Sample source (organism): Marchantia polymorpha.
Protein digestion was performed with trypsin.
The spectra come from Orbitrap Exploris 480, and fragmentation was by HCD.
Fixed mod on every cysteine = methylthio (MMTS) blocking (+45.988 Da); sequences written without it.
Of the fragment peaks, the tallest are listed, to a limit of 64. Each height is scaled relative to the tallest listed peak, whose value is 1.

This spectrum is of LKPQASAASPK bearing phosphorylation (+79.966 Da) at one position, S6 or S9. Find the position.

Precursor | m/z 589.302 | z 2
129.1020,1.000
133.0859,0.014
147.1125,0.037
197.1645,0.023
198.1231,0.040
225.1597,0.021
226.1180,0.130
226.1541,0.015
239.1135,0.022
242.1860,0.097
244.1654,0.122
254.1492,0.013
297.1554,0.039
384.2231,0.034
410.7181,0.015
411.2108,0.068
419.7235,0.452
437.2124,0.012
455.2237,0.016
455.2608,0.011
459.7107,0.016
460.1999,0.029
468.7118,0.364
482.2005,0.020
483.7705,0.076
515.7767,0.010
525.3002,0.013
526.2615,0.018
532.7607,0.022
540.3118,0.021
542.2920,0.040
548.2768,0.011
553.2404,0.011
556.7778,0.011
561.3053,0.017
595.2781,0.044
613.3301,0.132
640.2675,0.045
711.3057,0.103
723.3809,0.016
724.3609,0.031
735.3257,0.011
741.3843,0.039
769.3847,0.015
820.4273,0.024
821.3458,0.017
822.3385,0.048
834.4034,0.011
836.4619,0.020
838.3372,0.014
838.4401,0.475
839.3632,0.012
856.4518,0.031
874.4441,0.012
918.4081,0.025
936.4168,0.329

Ion evidence (y4 at 482.2005 and y5 at 553.2404) fits S9, not S6. S9 bears the modification, and the peptide is LKPQASAAS[+79.9663]PK.

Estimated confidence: 90%
Fragment matches: y1 (147.1125), y2 (244.1654), y4 (482.2005), y5 (553.2404), y6 (640.2675), y7 (711.3057), y8 (839.3632), y9 (936.4168), y9 2+ (468.7118), y10 2+ (532.7607), b2 (242.1860), b8 2+ (384.2231), y1-H2O (129.1020), y2-H2O (226.1541), y5-H3PO4 (455.2608), y6-H3PO4 (542.2920), y7-H3PO4 (613.3301), y8-H3PO4 (741.3843), y8-H2O (821.3458), y8-NH3 (822.3385), y9-H3PO4 (838.4401), y9-H2O (918.4081), y9-H3PO4 2+ (419.7235), y9-H2O 2+ (459.7107), y9-NH3 2+ (460.1999), y10-H3PO4 2+ (483.7705), b2-NH3 (225.1597), b9-H3PO4 (836.4619), p-H3PO4 2+ (540.3118), internal PQ-CO (198.1231), internal PQ (226.1180), internal PQA (297.1554), internal PQASA (455.2237), internal PQASAA (526.2615)